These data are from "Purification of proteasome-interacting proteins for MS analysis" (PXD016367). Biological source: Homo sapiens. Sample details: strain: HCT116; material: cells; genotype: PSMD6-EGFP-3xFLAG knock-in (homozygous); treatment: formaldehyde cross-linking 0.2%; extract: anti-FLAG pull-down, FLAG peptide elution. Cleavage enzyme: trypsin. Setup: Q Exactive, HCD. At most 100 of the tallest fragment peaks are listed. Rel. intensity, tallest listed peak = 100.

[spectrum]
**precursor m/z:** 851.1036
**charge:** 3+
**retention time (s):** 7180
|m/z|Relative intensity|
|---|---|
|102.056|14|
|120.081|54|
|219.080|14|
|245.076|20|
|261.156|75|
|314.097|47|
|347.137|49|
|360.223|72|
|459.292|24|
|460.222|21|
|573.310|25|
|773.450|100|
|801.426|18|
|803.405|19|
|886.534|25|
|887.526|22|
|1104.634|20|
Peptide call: M[+15.9949]AQLLDLSVDESEAFLSNLVVNK
Certainty: 0.99
Mods: oxidation on M1; Theoretical neutral mass: 2550.2887 Da; Precursor error: +0.1 ppm; Intensity explained: 83%; Protein's organism: Homo sapiens; Neutral mass: 2550.289 Da; Residues whose order the peaks leave open: M1-A2, D6-E13, A14-F15, S17-L19, N22-K23
Assigned peaks: 102.056: imm E | 120.081: imm F | 219.080: b2 | 245.076: int(DE) | 261.156: y2 | 347.137: b3 | 360.223: y3 | 459.292: y4 | 460.222: b4 | 573.310: b5 | 773.450: y7 | 886.534: y8 | 1104.634: y10